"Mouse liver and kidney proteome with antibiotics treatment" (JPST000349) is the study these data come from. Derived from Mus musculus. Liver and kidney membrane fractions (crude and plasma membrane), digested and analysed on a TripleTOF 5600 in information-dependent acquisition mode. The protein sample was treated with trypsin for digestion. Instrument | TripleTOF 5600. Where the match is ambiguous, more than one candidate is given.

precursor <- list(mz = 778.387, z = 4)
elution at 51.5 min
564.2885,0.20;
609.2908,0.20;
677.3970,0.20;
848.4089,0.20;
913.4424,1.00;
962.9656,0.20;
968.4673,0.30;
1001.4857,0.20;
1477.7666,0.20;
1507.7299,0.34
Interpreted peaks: 564.2885 b9++, 609.2908 b17+++, 913.4424 b7
Top hit: ERIYHVDDVPSGSVDGVFDYSKAIQGTR (low, 60%)
Neutral mass: 3109.519 Da